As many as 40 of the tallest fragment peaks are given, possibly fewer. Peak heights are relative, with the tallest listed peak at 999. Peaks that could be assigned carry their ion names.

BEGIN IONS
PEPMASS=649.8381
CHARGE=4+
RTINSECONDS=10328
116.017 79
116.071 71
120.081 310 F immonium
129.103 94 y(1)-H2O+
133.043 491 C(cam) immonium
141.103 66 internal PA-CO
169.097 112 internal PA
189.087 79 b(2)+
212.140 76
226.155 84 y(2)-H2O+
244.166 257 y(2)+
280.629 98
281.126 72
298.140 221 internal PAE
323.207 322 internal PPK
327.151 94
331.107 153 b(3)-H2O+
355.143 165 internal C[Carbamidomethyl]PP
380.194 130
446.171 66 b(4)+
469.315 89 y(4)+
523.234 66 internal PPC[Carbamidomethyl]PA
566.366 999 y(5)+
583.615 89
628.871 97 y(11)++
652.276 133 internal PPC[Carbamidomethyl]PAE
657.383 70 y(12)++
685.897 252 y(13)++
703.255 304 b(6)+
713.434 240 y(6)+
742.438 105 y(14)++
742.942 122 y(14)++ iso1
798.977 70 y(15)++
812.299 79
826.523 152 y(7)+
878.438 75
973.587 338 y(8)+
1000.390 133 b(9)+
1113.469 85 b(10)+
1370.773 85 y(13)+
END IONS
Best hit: STC[Carbamidomethyl]PPC[Carbamidomethyl]PAELLGGPSVFLFPPKPK - 0.99
Molecular formula: C120H186N28O32S2
Mass error: +0.1 ppm
Backbone bonds with an ion: 14 of 23
Precursor neutral mass: 2595.323 Da
Order not fixed by the main ion series: S1-T2, C3-P4, P5-C6, P7-E9, P14-V16, P21-K22, P23-K24

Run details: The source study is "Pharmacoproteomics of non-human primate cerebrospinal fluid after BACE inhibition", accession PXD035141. Species: Macaca mulatta. Pharmacoproteomics of rhesus macaque cerebrospinal fluid after a single oral dose of the BACE inhibitor MBI-4 or vehicle, to find in vivo BACE1 substrates. CSF was sampled before dosing and at 12 and 24 h after dosing, with three animals per dose level. Sample details: material: cerebrospinal fluid. enzyme=trypsin. Mass spectrometer Q Exactive, fragmentation HCD.